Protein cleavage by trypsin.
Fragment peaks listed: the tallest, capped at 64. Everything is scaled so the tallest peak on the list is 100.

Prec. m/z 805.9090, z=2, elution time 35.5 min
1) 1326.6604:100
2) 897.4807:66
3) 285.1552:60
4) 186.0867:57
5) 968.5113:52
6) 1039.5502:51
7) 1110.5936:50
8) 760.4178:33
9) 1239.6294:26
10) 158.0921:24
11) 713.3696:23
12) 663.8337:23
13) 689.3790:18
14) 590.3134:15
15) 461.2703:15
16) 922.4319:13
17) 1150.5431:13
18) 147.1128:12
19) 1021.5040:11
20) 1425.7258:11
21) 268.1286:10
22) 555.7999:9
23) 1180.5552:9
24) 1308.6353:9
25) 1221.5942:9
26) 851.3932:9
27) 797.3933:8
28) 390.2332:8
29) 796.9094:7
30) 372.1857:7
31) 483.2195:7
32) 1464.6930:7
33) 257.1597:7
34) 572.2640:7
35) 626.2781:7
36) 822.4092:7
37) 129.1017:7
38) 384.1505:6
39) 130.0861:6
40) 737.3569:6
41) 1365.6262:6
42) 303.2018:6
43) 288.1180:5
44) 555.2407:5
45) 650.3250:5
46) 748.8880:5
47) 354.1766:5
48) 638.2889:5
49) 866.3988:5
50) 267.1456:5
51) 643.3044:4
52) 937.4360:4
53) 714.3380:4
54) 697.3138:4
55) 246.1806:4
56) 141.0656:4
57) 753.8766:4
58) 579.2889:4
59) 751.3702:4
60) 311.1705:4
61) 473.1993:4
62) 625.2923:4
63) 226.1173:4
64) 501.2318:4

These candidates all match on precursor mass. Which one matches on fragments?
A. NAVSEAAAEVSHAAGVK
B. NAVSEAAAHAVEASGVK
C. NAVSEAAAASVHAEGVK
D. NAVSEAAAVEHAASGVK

NAVSEAAAHAVEASGVK, option B. Ion types: b and y; matched: 24 for A, 33 for B, 24 for C and 28 for D.

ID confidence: very high, 99%
Fragment ions: y1-18 129.1017 | y1-17 130.0861 | y1 147.1128 | a2 158.0921 | b2 186.0867 | y2 246.1806 | a3 257.1597 | b3-18 267.1456 | b3-17 268.1286 | b3 285.1552 | internal SEA 288.1180 | y3 303.2018 | b4-18 354.1766 | b4 372.1857 | y4 390.2332 | y5 461.2703 | b5-18 483.2195 | b5 501.2318 | b6-17 555.2407 | y12^2+ 555.7999 | b6 572.2640 | y6 590.3134 | b7-18 625.2923 | b7-17 626.2781 | b7 643.3044 | y14^2+ 663.8337 | y7 689.3790 | b8-17 697.3138 | y15^2+ 713.3696 | b8 714.3380 | y16^2+ 748.8880 | y8 760.4178 | p-18^2+ 796.9094 | p-17^2+ 797.3933 | b9 851.3932 | y9 897.4807 | b10 922.4319 | y10 968.5113 | b11 1021.5040 | y11 1039.5502 | y12 1110.5936 | b12 1150.5431 | b13 1221.5942 | y13 1239.6294 | y14 1326.6604 | b15 1365.6262 | y15 1425.7258 | b16 1464.6930